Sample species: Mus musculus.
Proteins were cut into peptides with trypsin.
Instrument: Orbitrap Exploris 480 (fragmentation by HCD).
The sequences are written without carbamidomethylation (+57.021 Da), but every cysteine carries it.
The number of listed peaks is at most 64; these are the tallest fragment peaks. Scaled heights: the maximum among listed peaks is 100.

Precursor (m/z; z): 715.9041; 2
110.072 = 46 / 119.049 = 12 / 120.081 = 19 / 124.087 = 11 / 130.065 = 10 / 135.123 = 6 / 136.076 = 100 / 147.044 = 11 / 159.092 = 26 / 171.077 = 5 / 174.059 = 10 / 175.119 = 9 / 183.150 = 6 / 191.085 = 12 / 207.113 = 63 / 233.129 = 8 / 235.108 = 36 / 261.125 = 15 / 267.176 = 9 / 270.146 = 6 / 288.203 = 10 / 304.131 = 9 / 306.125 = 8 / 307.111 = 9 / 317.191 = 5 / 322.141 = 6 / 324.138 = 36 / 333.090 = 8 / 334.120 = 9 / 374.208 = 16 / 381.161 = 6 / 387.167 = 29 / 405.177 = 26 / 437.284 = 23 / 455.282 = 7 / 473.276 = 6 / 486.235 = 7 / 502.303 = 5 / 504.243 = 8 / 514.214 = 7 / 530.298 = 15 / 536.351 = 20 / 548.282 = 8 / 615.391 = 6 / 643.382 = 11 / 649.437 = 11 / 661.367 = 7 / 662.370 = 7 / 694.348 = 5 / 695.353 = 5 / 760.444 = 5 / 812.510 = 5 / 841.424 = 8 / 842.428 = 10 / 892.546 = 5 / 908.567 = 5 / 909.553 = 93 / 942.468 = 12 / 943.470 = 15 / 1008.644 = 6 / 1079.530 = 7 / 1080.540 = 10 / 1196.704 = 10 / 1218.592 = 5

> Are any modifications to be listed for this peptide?
Yes. The peptide carries the following: a heavy SILAC label on K13.

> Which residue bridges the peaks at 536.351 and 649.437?
The residue matching the gap of 113.086 is leucine or isoleucine (L/I), residue mass 113.084.

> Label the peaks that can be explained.
immonium Y at 136.076 | y8 at 909.553 | a2 at 207.113 | b2 at 235.108 | b4-H2O at 405.177 | y4 at 437.284 | y5 at 536.351 | immonium F at 120.081 | internal PYI at 374.208 | internal PYIVG at 530.298 | internal PY at 261.125 | internal PYIVGI at 643.382 | y6 at 649.437 | y11 at 1196.704 | y2 at 267.176 | b3-H2O at 304.131 | internal PY-CO at 233.129 | b5-H2O at 504.243 | y8²⁺ at 455.282 | b3 at 322.141 | y1-H2O at 135.123 | internal VPYI at 473.276 | y7 at 812.510

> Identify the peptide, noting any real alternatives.
  SFSTVPYIVGINK(+6.02) - 99%